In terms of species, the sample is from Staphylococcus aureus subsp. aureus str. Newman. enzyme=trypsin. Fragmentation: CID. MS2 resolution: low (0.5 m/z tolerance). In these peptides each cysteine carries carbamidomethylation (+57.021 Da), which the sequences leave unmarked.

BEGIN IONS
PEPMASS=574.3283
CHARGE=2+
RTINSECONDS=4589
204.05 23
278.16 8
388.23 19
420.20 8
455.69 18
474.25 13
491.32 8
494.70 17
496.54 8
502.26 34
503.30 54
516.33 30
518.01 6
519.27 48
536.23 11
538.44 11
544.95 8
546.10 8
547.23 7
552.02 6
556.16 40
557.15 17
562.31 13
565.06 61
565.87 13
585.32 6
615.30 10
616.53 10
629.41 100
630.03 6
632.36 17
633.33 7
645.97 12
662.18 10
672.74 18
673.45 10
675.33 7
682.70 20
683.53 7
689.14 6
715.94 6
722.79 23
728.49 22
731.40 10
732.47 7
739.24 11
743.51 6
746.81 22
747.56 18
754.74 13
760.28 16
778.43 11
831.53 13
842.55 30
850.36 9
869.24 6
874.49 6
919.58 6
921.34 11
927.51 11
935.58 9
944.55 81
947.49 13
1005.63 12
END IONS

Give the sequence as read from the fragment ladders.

Precursor (2+) at m/z 574.3283: neutral mass 1146.642 Da.

y series read C-terminus first; origin at water plus a proton (19.018):
y2 204.05: +185.03 = maybe A + N, or G + K/Q; order not shown
y4 388.23: +184.18 = maybe A + L/I, or P + S; order not shown
y5 516.33: +128.10 = K/Q
y6 629.41: +113.08 = L/I
y7 728.49: +99.08 = V
y8 842.55: +114.06 = N
y9 1005.63: +163.08 = Y
Subtract the last y ion from the whole peptide (MH+): 142.02 = a mass that would fit A + A

In the b series, reading runs from the N-terminus and begins at a proton (1.007):
b 420.20: +419.19 = a gap, not read here
b 519.27: +99.07 = V
b 632.36: +113.09 = L/I
b 760.28: +127.92 = K/Q
b 831.53: +71.25 = A
b 944.55: +113.02 = L/I
Delta mass, final b ion to full peptide (MH+ minus water): 185.09 = maybe A + N, or G + K/Q; order not shown

Reading, N- to C-terminus: [142.02 Da]YNVL(K/Q)AL[185.03 Da] (unresolved stretches are given as masses). Leu and Ile weigh the same, so both are written L.

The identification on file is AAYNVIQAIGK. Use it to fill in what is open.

- AA: calculated 142.074, observed 142.02
- GK: calculated 185.116, observed 185.03
Whole peptide: calculated 1146.640 Da, measured 1146.642.

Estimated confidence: 99%
Identified fragments: 629.41 [y6], 944.55 [b9], 565.06 [p-18^2+], 503.30 [y9^2+], 519.27 [b5], 502.26 [b5-17], 842.55 [y8], 516.33 [y5], 204.05 [y2], 728.49 [y7], 388.23 [y4], 632.36 [b6], 760.28 [b7], 831.53 [b8], 1005.63 [y9], 927.51 [b9-17], 615.30 [b6-17], 278.16 [a3], 420.20 [b4], 491.32 [a5], 633.33 [b6 isotope], 743.51 [b7-17]